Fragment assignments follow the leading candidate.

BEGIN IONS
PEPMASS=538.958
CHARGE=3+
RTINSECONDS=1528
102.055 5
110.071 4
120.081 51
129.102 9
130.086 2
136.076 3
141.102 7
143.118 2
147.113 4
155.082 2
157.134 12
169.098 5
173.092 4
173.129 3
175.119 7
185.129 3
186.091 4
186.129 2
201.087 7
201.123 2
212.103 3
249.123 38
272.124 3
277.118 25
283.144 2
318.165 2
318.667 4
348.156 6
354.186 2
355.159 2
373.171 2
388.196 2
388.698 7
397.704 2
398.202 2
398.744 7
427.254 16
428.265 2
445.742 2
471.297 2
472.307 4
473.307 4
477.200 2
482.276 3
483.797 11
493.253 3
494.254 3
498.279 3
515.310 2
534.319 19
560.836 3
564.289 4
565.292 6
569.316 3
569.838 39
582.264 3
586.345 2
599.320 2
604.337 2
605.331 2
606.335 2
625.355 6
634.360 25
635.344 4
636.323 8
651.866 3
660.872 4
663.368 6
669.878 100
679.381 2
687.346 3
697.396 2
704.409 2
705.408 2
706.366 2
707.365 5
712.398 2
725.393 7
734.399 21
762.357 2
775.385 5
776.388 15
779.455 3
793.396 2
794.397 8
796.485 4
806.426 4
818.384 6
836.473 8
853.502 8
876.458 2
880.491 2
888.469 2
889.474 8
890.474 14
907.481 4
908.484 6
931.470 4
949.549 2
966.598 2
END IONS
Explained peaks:
E immonium	102.055
F immonium	120.081
internal-GP	155.082
internal-LA-CO	157.134
internal-AT	173.092
y1	175.119
internal-LA	185.129
internal-EA	201.087
a2	249.123
internal-AEA	272.124
b2	277.118
b3	348.156
internal-AEAT	373.171
y7²⁺	398.744
y8²⁺	427.254
b4	477.200
y9²⁺	483.797
y4-NH3	498.279
y4	515.310
y10²⁺	534.319
y11-H2O²⁺	560.836
y5-NH3	569.316
y11²⁺	569.838
y5	586.345
y12-H2O²⁺	625.355
y12²⁺	634.360
y13-H2O²⁺	660.872
y13²⁺	669.878
y14-H2O²⁺	725.393
y14²⁺	734.399
y7-NH3	779.455
y7	796.485
y8-NH3	836.473
y8	853.502
y9-NH3	949.549
Peptide: FEAEATLGPLASPRR
Reliability: 0.99
Modified residues: none | Monoisotopic mass: 1613.8526 Da | Explained intensity: 66% | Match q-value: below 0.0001

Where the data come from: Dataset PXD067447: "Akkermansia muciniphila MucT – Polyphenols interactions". The sample under study is from Akkermansia muciniphila ATCC BAA-835. Conditions of this sample: strain: MucT (ATCC BAA-835); material: cells; medium: basal medium; treatment: vehicle control; time: 21 h. enzyme=trypsin. Mass spectrometer: Orbitrap Exploris 480. Fragmentation method: HCD.